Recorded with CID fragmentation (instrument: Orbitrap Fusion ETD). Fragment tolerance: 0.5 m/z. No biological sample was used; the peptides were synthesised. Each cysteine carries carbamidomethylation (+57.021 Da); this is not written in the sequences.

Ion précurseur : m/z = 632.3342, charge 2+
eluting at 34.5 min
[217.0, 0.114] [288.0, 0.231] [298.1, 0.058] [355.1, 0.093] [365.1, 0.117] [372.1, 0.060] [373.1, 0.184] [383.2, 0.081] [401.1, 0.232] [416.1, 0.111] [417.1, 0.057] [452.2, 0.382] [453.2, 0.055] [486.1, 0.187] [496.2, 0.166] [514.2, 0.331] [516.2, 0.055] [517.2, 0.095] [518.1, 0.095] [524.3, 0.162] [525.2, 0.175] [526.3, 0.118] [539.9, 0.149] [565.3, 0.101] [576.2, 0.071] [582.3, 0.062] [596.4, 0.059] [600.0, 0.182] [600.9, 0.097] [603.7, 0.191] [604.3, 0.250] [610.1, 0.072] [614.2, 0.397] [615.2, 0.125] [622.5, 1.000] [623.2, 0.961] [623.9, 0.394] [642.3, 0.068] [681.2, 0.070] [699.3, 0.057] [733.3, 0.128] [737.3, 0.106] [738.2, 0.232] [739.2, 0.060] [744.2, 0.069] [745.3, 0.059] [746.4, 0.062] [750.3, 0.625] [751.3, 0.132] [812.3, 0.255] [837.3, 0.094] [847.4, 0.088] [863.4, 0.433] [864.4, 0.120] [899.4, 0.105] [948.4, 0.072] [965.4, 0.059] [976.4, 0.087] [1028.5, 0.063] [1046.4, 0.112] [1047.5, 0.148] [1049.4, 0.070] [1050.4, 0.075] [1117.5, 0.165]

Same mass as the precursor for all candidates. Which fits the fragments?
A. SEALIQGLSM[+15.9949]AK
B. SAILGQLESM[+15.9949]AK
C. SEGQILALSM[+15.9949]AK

Candidate A: SEALIQGLSM[+15.9949]AK. The b and y ion matches total 19 for A, 6 for B and 12 for C.

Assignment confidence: 0.99
Fragment matches: y3 +M[+15.9949]AK at 365.1, y4 +S at 452.2, y5 +L at 565.3, y6 +G at 622.5, y7 +Q at 750.3, y8 +I at 863.4, y9 +L at 976.4, y10 +A at 1047.5, y10++ at 524.3, b2 +SE at 217.0, b3 +A at 288.0, b4 +L at 401.1, b5 +I at 514.2, b6 +Q at 642.3, b7 +G at 699.3, b8 +L at 812.3, b9 +S at 899.4, b10 +M[+15.9949] at 1046.4, b11 +A at 1117.5, y7-NH3 at 733.3, b4-H2O at 383.2, b5-H2O at 496.2, b7-H2O at 681.2, b10-H2O at 1028.5, a4 at 373.1, a5 at 486.1, p-H2O++ at 623.2, y4 M+1 at 453.2, y7 M+1 at 751.3, y8 M+1 at 864.4